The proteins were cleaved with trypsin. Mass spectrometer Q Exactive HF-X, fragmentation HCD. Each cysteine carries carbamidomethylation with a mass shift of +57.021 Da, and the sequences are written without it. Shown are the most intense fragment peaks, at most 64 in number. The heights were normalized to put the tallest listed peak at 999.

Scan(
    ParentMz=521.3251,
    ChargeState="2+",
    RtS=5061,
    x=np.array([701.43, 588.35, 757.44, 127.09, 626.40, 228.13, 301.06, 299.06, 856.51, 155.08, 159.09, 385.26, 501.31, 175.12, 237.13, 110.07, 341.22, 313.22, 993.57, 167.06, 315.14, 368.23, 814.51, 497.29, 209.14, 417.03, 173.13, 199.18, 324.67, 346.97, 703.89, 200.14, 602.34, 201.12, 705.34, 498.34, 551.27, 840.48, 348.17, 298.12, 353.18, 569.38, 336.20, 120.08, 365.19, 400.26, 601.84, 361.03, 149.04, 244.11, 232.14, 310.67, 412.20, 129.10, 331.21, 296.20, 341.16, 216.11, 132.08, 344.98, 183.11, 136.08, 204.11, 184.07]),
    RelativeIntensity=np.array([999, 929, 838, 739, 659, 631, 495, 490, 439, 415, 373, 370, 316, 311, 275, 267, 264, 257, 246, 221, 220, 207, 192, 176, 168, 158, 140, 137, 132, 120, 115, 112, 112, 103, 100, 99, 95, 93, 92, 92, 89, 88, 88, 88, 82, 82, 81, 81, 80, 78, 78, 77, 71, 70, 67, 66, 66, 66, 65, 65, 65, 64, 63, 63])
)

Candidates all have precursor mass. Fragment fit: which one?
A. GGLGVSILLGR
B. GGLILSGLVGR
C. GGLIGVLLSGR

Candidate B: GGLILSGLVGR.

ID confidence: almost certain, 99%
Fragment assignments: 701.43 (y7) | 588.35 (y6) | 228.13 (b3) | 501.31 (y5) | 175.12 (y1) | 341.22 (b4) | 313.22 (a4) | 814.51 (y8) | 200.14 (a3) | 232.14 (y2) | 331.21 (y3)